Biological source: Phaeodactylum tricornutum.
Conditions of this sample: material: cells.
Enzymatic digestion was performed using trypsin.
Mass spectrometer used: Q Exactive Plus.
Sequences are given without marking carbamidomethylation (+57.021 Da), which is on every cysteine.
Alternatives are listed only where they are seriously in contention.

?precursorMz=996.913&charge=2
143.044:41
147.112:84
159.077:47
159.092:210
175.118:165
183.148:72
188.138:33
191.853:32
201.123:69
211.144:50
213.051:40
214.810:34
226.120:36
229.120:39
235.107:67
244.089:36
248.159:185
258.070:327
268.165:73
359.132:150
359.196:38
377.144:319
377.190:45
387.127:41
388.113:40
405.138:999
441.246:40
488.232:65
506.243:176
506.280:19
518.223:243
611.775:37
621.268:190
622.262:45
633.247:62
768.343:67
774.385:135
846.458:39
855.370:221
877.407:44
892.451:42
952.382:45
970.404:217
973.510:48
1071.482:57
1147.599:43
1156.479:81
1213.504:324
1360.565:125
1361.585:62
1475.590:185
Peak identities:
147.112	y1 +K
248.159	y2 +T
506.243	y4 +EE
621.268	y5 +D
768.343	y6 +F
855.370	y7 +S
970.404	y8 +D
1156.479	y9 +W
1213.504	y10 +G
1360.565	y11 +F
1475.590	y12 +D
143.044	b1 +[+27.9949]-N
258.070	b2 +D
405.138	b3 +F
518.223	b4 +I
633.247	b5 +D
359.196	y3-H2O
488.232	y4-H2O
952.382	y8-H2O
387.127	b3-H2O
388.113	b3-NH3
377.144	a3
201.123	int(ID-CO)
229.120	int(ID)
235.107	int(SF)
359.132	int(GWD)
159.092	Imm-W
Sequence: [+27.9949]-NDFIDFGWDSFDEETK
Confidence: fairly high, 90%
Modifications: formylation on the N-terminus | Chemical formula: C90H117N19O33 | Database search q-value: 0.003 | Measured neutral mass: 1991.811 Da | Order not shown by the fragments: none